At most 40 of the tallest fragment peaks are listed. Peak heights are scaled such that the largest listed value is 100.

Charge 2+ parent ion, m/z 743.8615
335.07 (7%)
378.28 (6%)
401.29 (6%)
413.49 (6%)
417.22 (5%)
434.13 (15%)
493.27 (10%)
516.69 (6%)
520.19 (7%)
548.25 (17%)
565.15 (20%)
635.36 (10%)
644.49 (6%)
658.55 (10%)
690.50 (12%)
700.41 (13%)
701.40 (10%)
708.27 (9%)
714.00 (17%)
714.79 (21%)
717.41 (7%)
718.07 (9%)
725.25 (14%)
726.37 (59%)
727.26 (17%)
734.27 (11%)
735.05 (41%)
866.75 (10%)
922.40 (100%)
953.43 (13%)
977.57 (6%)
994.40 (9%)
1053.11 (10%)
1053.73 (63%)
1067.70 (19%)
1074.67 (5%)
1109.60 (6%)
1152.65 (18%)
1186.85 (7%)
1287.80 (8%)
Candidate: GNYVMPNLVDAC[+57.0215]K[+6.0201]
How sure: 0.85
Mods: carbamidomethylation on C12 and a heavy SILAC label on K13 | Theoretical neutral mass: 1485.7051 Da | Precursor error: +2.2 ppm | Share of listed intensity explained: 47% | Protein match: U3 small nucleolar ribonucleoprotein protein IMP4 (IMP4, P53941) | Protein positions: 120-132 | Taxon: Saccharomyces cerevisiae | Neutral mass: 1485.708 Da
Assignments: b3 at 335.07; y7^2+ at 413.49; b4-17 at 417.22; b4 at 434.13; b5-17 at 548.25; b5 at 565.15; y11^2+ at 658.55; prec-18^2+ at 735.05; y8 at 922.40; y9 at 1053.73; y10 at 1152.65

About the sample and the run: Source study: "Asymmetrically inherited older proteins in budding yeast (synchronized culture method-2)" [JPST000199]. The origin of the sample is Saccharomyces cerevisiae. Sample conditions: run type: fraction series; material: mother cells; time: one synchronized cell cycle from virgin G1 cells; fraction: 11. The protein sample was treated with trypsin for digestion. Mass spectrometer used: LTQ Orbitrap. Low-resolution MS/MS; allow 0.5 m/z on fragment masses.